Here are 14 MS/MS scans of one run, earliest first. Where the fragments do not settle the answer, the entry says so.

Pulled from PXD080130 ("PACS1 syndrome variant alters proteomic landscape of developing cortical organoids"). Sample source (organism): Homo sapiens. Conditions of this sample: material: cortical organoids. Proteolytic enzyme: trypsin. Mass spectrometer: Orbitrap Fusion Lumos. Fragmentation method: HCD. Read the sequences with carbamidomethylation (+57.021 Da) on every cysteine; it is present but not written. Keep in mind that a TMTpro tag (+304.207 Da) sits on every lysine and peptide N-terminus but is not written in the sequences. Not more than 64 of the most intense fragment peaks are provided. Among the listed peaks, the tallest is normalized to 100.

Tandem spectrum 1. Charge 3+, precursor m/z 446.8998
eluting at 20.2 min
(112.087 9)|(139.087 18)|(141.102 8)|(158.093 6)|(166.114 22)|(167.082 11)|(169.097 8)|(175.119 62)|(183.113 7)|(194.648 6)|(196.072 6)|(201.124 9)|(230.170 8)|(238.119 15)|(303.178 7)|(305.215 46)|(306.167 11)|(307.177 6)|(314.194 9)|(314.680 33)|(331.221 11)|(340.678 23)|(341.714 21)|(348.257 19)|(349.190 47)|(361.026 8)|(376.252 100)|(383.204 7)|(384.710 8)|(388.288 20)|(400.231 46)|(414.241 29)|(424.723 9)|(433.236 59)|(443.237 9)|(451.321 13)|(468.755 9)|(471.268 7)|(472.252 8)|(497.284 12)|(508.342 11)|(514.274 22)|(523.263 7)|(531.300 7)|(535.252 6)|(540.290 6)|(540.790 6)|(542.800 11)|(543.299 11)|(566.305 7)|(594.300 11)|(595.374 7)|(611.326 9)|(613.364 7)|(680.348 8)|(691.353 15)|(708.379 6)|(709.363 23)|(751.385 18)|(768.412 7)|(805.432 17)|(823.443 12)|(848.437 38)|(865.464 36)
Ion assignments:
- b1, 376.252
- y1, 175.119
- y8-98^2, 433.236
- y6-98^2, 349.190
- tag ion, 305.215
- y8-98, 865.464
- y5^2, 314.680
- prec-98^3, 414.241
- y4-17, 514.274
- y2^2, 166.114
- a1, 348.257
- y2, 331.221
- y5-17^2, 306.167
- y5-17, 611.326
- y2-17, 314.194
- imm(R-17), 112.087
- y3-17, 443.237
- internal PA, 169.097
- y7-98^2, 384.710
- internal PA-28, 141.102
- b4-98, 613.364
- y7-98, 768.412
- y4, 531.300
- y1-17, 158.093
Possible peptides:
1. APAS(ph)PAERR, probability 99%
Modifications: phosphorylation on S4
Explained intensity: 54%
Backbone bonds with an ion: 5 of 8
Taxon: Homo sapiens
Measured neutral mass: 1337.678 Da

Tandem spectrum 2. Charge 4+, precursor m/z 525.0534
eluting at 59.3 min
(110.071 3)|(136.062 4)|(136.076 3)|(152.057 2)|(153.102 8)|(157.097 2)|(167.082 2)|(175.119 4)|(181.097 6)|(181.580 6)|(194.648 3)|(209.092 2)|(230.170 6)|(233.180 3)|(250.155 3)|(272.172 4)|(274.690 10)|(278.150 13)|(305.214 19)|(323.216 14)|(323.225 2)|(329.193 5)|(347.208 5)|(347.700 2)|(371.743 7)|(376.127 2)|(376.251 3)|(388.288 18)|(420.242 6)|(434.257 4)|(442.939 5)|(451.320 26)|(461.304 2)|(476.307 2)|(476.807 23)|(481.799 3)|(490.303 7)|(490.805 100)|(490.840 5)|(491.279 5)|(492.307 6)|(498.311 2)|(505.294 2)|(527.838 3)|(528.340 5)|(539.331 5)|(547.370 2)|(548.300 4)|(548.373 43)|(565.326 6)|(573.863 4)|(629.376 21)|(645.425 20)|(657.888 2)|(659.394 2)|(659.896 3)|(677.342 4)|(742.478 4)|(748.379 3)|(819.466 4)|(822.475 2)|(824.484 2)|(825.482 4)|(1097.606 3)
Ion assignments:
- b4^2, 490.805
- y2, 548.373
- y1, 451.320
- b7-98^2, 629.376
- y3, 645.425
- tag ion, 305.214
- y3^2, 323.216
- y2^2, 274.690
- y4^2, 371.743
- b5^2, 539.331
- b2, 491.279
- b1, 434.257
- b3, 548.300
- y4, 742.478
- b4-18^2, 481.799
- internal PPT(ph), 376.127
Possible peptides:
1. EGGKPPT(ph)PPPK, probability 99%
Modifications: phosphorylation on T7
Explained intensity: 57%
Backbone bonds with an ion: 9 of 10
Taxon: Homo sapiens
Measured neutral mass: 2096.184 Da

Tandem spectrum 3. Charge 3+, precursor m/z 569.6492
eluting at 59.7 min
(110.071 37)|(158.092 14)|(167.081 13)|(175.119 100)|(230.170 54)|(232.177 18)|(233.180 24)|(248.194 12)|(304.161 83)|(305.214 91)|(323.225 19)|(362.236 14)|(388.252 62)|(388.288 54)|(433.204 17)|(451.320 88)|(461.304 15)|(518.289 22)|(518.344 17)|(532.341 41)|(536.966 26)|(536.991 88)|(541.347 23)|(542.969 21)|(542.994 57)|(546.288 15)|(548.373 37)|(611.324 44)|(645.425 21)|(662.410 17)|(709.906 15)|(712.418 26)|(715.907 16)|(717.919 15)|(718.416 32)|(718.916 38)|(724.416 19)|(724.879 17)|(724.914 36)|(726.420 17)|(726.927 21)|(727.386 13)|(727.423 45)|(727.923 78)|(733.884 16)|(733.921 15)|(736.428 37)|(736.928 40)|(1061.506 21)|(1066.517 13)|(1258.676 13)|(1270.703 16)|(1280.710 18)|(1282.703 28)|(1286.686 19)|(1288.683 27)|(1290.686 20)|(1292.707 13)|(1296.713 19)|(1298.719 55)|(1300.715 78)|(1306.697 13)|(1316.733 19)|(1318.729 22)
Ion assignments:
- y1, 175.119
- tag ion, 305.214
- prec-98^3, 536.991
- y2, 304.161
- b5-98^2, 532.341
- b3-98, 518.289
- y3, 433.204
- y4, 546.288
- y1-17, 158.092
- b1, 362.236
Possible peptides:
1. GS(ph)SLKIEER, probability 60%
2. GSS(ph)LKIEER, probability 35%
Taxon: Homo sapiens
Measured neutral mass: 1705.926 Da

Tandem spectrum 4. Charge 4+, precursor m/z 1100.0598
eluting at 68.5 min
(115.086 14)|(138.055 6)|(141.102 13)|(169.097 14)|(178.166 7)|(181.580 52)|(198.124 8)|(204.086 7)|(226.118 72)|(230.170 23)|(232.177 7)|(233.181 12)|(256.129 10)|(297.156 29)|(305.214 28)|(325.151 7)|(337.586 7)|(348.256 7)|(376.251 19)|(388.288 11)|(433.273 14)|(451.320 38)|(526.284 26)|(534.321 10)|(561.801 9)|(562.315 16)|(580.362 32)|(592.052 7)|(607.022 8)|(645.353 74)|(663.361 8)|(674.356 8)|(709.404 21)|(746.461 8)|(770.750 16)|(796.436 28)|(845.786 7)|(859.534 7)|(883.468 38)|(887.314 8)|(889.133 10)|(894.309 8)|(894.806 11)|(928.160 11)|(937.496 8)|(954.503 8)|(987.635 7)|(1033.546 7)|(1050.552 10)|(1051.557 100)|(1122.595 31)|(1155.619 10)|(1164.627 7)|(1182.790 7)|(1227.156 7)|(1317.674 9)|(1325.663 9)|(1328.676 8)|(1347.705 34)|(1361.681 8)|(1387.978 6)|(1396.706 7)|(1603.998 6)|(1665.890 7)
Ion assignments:
- y7, 1051.557
- b4-18, 645.353
- internal PQ, 226.118
- y5, 883.468
- y1, 451.320
- y10, 1347.705
- y2, 580.362
- y8, 1122.595
- internal APQ, 297.156
- y4, 796.436
- tag ion, 305.214
- y7^2, 526.284
- y3, 709.404
- b1, 376.251
- b3, 562.315
- internal AP, 169.097
- b2, 433.273
- internal AP-28, 141.102
- a3, 534.321
- internal PAS, 256.129
- b14-98^2, 1155.619
- y8^2, 561.801
- b4, 663.361
- y6, 954.503
- internal PQ-28, 198.124
- y10^2, 674.356
- a1, 348.256
- y7-18, 1033.546
Possible peptides:
1. AGETPS(ph)EEKKGEGDAATEQAAPQAPASSEEK, probability 50%
2. AGET(ph)PSEEKKGEGDAATEQAAPQAPASSEEK, probability 25%
3. AGETPSEEKKGEGDAAT(ph)EQAAPQAPASSEEK, probability 15%
Taxon: Homo sapiens
Measured neutral mass: 4396.210 Da

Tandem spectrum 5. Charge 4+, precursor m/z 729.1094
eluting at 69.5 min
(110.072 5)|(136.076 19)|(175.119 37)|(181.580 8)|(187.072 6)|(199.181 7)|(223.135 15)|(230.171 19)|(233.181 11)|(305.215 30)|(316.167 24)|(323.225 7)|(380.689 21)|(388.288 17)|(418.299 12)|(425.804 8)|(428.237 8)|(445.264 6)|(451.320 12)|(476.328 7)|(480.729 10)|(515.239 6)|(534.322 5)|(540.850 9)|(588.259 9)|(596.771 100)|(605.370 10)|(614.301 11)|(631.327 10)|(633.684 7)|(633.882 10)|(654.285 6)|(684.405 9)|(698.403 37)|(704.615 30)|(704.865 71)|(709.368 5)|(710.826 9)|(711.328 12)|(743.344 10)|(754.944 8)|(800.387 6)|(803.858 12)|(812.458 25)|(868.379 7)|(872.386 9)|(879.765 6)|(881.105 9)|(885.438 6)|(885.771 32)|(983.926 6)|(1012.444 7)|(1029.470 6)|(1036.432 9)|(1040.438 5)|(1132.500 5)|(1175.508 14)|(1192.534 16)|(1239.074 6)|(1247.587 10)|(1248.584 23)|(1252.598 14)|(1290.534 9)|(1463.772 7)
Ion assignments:
- y10-98^2, 596.771
- prec-98^4 13C, 704.865
- b7^2, 698.403
- y1, 175.119
- tag ion, 305.215
- prec-98^4, 704.615
- b9^2, 812.458
- y5^2, 316.167
- y6^2, 380.689
- imm(Y), 136.076
- y10-98, 1192.534
- y3^2, 223.135
- y14-98^2, 803.858
- y12-98^2 13C, 711.328
- b1, 418.299
- y5-17, 614.301
- b6^2, 633.882
- y8^2, 480.729
- y5, 631.327
- y6-17, 743.344
- b5^2, 605.370
- y7-17, 872.386
- y12-98^2, 710.826
- b4^2, 540.850
- b8^2, 754.944
- y3-17, 428.237
- b2^2, 425.804
- b3^2, 476.328
- y15-98^2, 868.379
- internal EG, 187.072
- y9-98^2, 515.239
- y11-98^2, 654.285
- y3, 445.264
- y9-98, 1029.470
Possible peptides:
1. LKTEEGEIDYS(ph)AEEGENRR, probability 99%
Modifications: phosphorylation on S11
Explained intensity: 68%
Backbone bonds with an ion: 14 of 18
Taxon: Homo sapiens
Measured neutral mass: 2912.408 Da

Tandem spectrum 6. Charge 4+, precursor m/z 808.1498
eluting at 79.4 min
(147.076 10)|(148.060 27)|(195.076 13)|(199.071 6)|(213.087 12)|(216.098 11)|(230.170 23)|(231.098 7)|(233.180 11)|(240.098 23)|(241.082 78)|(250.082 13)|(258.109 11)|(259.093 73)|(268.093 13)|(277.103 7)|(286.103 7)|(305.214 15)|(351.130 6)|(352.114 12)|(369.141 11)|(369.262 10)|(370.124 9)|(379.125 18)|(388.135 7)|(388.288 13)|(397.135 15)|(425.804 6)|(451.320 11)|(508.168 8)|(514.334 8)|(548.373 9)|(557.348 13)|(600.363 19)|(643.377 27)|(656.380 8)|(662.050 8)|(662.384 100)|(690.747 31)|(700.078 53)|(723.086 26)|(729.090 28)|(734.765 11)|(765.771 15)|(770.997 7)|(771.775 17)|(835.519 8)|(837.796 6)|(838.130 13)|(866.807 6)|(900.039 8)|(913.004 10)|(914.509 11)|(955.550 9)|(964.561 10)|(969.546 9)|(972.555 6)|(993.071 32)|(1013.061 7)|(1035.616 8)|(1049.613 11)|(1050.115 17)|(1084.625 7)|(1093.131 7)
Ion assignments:
- b9^3, 662.384
- y2-17, 259.093
- b10^3, 700.078
- b9^2, 993.071
- b11^3, 729.090
- b8^3, 643.377
- b7^3, 600.363
- b12^3, 771.775
- b10^2 13C, 1050.115
- tag ion, 305.214
- b6^3, 557.348
- b10^2, 1049.613
- y2-18, 258.109
- internal SQ, 216.098
- b8^2, 964.561
- y1, 147.076
- b1^2, 369.262
- b8-18^2, 955.550
- b6^2, 835.519
- b7^2, 900.039
- b5^3, 514.334
- y3-17, 388.135
- b11-17^2, 1084.625
- b5^2, 770.997
- b11^2, 1093.131
- b2^2, 425.804
Possible peptides:
1. KLEKEEEEGISQES(ph)SEEEQ, probability 55%
2. KLEKEEEEGISQESS(ph)EEEQ, probability 40%
Taxon: Homo sapiens
Measured neutral mass: 3228.570 Da

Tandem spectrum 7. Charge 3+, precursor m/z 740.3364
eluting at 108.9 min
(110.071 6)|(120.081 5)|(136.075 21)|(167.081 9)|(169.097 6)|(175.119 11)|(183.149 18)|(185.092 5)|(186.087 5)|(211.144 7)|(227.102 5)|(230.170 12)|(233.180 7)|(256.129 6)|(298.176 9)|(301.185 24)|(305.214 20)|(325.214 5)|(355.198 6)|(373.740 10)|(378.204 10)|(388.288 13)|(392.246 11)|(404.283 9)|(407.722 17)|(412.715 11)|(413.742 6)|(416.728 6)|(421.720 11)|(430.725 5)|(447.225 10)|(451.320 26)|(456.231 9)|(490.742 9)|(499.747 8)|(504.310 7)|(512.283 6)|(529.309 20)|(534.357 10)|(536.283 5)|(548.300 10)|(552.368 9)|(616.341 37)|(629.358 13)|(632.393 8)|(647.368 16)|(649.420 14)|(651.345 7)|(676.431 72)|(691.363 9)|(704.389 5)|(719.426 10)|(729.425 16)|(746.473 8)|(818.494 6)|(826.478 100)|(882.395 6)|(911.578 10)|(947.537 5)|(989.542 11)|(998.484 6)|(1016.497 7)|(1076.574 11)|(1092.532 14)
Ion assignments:
- y8, 826.478
- y6, 616.341
- imm(Y), 136.075
- y5, 529.309
- tag ion, 305.214
- b4-98, 647.368
- y7, 729.425
- y10, 1076.574
- y1, 175.119
- b1, 392.246
- y9, 989.542
- b3-98, 548.300
- internal PIS, 298.176
- y8^2, 413.742
- internal SPA, 256.129
- y5-17, 512.283
- internal SPAV, 355.198
- b5-98, 704.389
Possible peptides:
1. SSS(ph)VGS(ph)SSSYPISPAVSR, probability 25%
2. SS(ph)SVGS(ph)SSSYPISPAVSR, probability 20%
3. SSS(ph)VGSS(ph)SSYPISPAVSR, probability 15%
4. SS(ph)SVGSS(ph)SSYPISPAVSR, probability 15%
5. something unlisted, probability 25%
Measured neutral mass: 2217.987 Da

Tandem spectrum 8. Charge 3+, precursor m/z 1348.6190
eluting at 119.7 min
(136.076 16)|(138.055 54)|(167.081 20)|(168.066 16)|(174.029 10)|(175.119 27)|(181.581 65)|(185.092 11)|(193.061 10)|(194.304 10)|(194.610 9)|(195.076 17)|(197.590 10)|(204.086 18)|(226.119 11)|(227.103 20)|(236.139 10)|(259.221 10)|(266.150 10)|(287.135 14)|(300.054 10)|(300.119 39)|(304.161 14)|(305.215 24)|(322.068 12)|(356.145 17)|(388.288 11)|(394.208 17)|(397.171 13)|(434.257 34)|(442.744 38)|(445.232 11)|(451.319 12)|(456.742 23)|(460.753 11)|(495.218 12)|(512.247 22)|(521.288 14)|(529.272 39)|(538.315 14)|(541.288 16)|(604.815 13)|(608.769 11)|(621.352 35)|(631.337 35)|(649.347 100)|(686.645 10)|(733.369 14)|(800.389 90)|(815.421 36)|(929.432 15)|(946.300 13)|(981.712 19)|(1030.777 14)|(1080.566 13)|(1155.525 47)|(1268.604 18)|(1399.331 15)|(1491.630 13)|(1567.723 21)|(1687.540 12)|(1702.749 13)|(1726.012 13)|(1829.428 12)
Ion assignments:
- b3, 649.347
- y7, 800.389
- y10, 1155.525
- y4, 529.272
- internal PSD, 300.119
- b5-98, 815.421
- a3, 621.352
- b3-18, 631.337
- b1, 434.257
- y1, 175.119
- tag ion, 305.215
- y4-17, 512.247
- y14, 1567.723
- internal PE, 227.103
- internal PS-18, 167.081
- y11, 1268.604
- internal PPAQ, 394.208
- internal PEE, 356.145
- imm(Y), 136.076
- y8, 929.432
- b2, 521.288
- y2-17, 287.135
- y2, 304.161
- b8-98, 1080.566
- internal QP, 226.119
- internal PS, 185.092
- internal PPA, 266.150
Possible peptides:
1. ESQPS(ph)PPAQEAGYSTLAQSYPSDLPEEPSSPQER, probability 90%
Modifications: phosphorylation on S5
Explained intensity: 56%
Backbone bonds with an ion: 11 of 33
Taxon: Homo sapiens
Measured neutral mass: 4042.835 Da

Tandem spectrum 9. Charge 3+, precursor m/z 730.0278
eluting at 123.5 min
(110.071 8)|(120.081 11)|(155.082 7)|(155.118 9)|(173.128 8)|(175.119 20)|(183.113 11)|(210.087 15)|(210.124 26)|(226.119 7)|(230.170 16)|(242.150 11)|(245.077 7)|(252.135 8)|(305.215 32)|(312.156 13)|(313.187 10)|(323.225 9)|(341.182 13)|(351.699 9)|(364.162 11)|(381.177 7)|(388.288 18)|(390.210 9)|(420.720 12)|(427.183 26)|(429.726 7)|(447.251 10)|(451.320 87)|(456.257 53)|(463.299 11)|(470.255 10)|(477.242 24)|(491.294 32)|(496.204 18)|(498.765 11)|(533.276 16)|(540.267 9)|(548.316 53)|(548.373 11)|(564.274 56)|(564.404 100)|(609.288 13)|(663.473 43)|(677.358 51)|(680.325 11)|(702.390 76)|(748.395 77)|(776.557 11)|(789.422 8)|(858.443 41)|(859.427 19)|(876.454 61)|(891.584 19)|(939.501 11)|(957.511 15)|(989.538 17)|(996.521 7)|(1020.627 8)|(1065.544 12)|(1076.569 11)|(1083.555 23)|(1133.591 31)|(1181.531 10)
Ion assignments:
- y7, 748.395
- b4, 702.390
- y8, 876.454
- y5, 564.274
- b2, 548.316
- y6, 677.358
- b6-98, 858.443
- tag ion, 305.215
- b1, 491.294
- y11, 1133.591
- y4, 477.242
- y1, 175.119
- y8-17, 859.427
- y9, 989.538
- b7-98, 957.511
- y10, 1076.569
- internal LQ, 242.150
- a1, 463.299
- internal LQA, 313.187
- b9-18, 1181.531
- y3, 390.210
- b5, 789.422
- y8-18^2, 429.726
- internal GP, 155.082
Possible peptides:
1. WGPGSS(ph)VGSLQALSSSQR, probability 90%
2. WGPGS(ph)SVGSLQALSSSQR, probability 5%
Modifications: phosphorylation on S6
Explained intensity: 49%
Backbone bonds with an ion: 14 of 17
Taxon: Homo sapiens
Measured neutral mass: 2187.062 Da

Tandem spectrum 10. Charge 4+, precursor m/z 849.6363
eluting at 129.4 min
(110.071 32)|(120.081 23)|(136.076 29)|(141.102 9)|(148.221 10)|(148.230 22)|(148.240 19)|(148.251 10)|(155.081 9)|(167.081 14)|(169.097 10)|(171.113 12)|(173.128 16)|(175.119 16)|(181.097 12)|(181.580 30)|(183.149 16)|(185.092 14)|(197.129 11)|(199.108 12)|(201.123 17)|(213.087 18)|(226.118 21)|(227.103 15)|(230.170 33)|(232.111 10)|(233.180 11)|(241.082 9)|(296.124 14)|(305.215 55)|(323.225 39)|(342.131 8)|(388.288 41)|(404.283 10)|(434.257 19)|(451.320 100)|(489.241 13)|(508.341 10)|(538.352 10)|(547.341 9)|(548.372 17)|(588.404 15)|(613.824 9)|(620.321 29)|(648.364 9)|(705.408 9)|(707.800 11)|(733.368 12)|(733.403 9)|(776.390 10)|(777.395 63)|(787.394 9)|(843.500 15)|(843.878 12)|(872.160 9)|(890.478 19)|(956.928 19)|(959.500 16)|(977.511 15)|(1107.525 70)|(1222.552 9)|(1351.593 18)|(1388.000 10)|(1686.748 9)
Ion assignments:
- y9, 1107.525
- b4, 777.395
- tag ion, 305.215
- imm(H), 110.071
- imm(Y), 136.076
- y16^2, 956.928
- b1, 434.257
- b5, 890.478
- y11, 1351.593
- y1, 175.119
- b6-18, 959.500
- b6, 977.511
- y4, 489.241
- y14^2, 843.878
- y6, 733.368
- y10, 1222.552
- y14, 1686.748
- b2, 547.341
- internal DPE, 342.131
Possible peptides:
1. ELDDISLT(ph)PDPEPTHEDPNYLMANER, probability 98%
Modifications: phosphorylation on T8
Explained intensity: 37%
Backbone bonds with an ion: 13 of 25
Taxon: Homo sapiens
Measured neutral mass: 3394.516 Da

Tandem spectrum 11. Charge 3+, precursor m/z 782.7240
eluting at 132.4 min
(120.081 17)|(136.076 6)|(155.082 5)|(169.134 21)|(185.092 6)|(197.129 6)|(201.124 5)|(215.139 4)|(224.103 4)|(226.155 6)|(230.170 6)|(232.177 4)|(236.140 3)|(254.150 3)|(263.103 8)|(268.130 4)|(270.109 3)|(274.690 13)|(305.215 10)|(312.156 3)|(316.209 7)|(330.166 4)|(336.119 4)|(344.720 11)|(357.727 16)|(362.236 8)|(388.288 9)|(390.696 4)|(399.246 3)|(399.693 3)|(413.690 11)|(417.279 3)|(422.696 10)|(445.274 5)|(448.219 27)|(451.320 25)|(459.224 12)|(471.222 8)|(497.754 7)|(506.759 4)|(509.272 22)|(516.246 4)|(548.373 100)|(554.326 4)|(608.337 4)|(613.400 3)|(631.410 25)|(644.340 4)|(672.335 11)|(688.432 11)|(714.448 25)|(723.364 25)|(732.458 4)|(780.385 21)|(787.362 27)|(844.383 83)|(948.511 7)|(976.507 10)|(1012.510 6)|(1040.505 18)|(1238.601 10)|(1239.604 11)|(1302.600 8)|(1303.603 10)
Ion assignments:
- y2, 548.373
- b5, 844.383
- b4, 787.362
- b4-64, 723.364
- y1, 451.320
- y3-98, 631.410
- b2, 509.272
- b5-64, 780.385
- internal PV-28, 169.134
- b7, 1040.505
- imm(F), 120.081
- y2^2, 274.690
- internal PVFD, 459.224
- b3, 672.335
- b9-64 13C, 1239.604
- tag ion, 305.215
- b9 13C, 1303.603
- b7-64, 976.507
- b9-64, 1238.601
- internal FD, 263.103
- b9, 1302.600
- b1, 362.236
- y3-98^2, 316.209
- a7, 1012.510
- imm(Y), 136.076
- internal PV, 197.129
- b2-64, 445.274
- internal GP, 155.082
- y4-98, 732.458
- internal YDG, 336.119
- a3, 644.340
- internal LT, 215.139
- b3-64, 608.337
- internal DLT, 330.166
- internal GPV, 254.150
- internal DLT-18, 312.156
- internal DGP, 270.109
Possible peptides:
1. GM(ox)YDGPVFDLTTT(ph)PK, probability 99%
Modifications: oxidation on M2 and phosphorylation on T13
Explained intensity: 73%
Backbone bonds with an ion: 9 of 14
Taxon: Homo sapiens
Measured neutral mass: 2345.150 Da

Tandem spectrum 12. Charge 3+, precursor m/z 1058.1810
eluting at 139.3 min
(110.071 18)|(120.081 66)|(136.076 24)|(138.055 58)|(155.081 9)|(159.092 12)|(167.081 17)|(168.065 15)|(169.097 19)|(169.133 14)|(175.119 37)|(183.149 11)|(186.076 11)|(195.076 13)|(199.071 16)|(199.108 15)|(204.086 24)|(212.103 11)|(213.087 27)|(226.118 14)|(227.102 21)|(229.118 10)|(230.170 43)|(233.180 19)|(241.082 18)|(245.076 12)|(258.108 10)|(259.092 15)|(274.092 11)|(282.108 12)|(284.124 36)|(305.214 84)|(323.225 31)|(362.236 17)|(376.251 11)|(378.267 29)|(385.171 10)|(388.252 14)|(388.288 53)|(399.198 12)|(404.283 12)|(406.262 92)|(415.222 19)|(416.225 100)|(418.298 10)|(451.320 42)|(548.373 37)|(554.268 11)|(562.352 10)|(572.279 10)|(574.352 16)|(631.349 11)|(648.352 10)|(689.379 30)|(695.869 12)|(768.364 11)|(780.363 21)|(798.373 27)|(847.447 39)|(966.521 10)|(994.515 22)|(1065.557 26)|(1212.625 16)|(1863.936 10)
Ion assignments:
- y4, 416.225
- b1, 406.262
- tag ion, 305.214
- imm(F), 120.081
- b6, 847.447
- y1, 175.119
- internal PAD, 284.124
- b4, 689.379
- a1, 378.267
- y8-98, 798.373
- b8, 1065.557
- imm(Y), 136.076
- b7, 994.515
- b9, 1212.625
- b3, 574.352
- imm(W), 159.092
- y4-17, 399.198
- a7, 966.521
- y6-98, 572.279
- internal PADT, 385.171
Possible peptides:
1. TPADTGFAFPDWAYKPESS(ph)PGSR, probability 80%
2. TPADTGFAFPDWAYKPES(ph)SPGSR, probability 15%
Taxon: Homo sapiens
Measured neutral mass: 3171.521 Da

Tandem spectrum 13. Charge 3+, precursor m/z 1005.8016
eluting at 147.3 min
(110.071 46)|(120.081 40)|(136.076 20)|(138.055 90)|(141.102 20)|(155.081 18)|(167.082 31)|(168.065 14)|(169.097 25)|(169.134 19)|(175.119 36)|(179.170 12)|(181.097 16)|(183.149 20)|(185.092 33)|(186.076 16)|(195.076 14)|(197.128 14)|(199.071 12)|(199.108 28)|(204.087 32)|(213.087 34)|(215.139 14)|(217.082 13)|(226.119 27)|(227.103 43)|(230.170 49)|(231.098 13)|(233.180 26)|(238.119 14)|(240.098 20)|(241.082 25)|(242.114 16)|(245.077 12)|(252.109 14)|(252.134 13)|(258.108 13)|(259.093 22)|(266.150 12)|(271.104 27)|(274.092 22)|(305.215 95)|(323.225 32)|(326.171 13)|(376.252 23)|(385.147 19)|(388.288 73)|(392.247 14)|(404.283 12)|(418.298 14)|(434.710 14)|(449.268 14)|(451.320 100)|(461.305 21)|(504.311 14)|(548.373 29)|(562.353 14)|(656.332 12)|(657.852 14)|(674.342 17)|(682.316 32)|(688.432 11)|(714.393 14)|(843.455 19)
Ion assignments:
- tag ion, 305.215
- imm(H), 110.071
- imm(F), 120.081
- y6, 682.316
- y2, 271.104
- y3, 385.147
- b2, 449.268
- b1, 392.247
Possible peptides:
1. SGSS(ph)S(ph)PDSEITELKFPSINHD, probability 35%
2. SGSSS(ph)PDS(ph)EITELKFPSINHD, probability 15%
3. SGS(ph)SS(ph)PDSEITELKFPSINHD, probability 15%
4. SGS(ph)S(ph)SPDSEITELKFPSINHD, probability 5%
5. something unlisted, probability 30%
Measured neutral mass: 3014.383 Da

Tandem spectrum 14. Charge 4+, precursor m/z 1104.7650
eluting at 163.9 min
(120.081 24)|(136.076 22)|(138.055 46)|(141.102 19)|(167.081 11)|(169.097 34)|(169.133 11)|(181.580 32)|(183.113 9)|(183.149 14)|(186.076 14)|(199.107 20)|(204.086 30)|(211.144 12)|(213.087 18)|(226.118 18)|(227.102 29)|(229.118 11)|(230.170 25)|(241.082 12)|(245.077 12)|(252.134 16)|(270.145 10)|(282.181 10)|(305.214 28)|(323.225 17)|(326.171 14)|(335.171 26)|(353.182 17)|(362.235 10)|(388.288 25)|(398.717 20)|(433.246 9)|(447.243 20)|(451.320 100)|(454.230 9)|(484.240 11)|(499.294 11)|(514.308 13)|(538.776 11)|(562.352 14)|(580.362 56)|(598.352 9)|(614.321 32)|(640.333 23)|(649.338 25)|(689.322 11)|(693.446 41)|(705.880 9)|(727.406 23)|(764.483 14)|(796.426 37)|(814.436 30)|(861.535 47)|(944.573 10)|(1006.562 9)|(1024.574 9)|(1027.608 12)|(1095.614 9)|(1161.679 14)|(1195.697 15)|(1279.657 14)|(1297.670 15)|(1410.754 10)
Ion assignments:
- y1, 451.320
- y2, 580.362
- y5, 861.535
- y3, 693.446
- b5-18, 796.426
- internal PA, 169.097
- b3, 614.321
- b5, 814.436
- tag ion, 305.214
- b10^2, 649.338
- b4, 727.406
- b10-18^2, 640.333
- imm(Y), 136.076
- b5-18^2, 398.717
- b6-18^2, 447.243
- internal PA-28, 141.102
- b10, 1297.670
- y4, 764.483
- b10-18, 1279.657
- internal PL-28, 183.149
- y2-18, 562.352
- internal DE, 245.077
- internal PL, 211.144
- internal PLASD, 484.240
- internal DL, 229.118
- b2, 499.294
- y6-98, 944.573
- b11, 1410.754
- b1, 362.235
- internal PLA, 282.181
- b7-18, 1006.562
- b8, 1095.614
- b11^2, 705.880
- b7, 1024.574
Possible peptides:
1. GHDLSPLASDILTNTSGSM(ox)DEGDDYLPAT(ph)T(ph)PALEK, probability 20%
2. GHDLSPLASDILTNTS(ph)GSM(ox)DEGDDYLPATT(ph)PALEK, probability 15%
3. GHDLSPLASDILTNTSGS(ph)M(ox)DEGDDYLPATT(ph)PALEK, probability 15%
4. GHDLSPLASDILT(ph)NTSGSM(ox)DEGDDYLPATT(ph)PALEK, probability 10%
5. something unlisted, probability 40%
Measured neutral mass: 4415.031 Da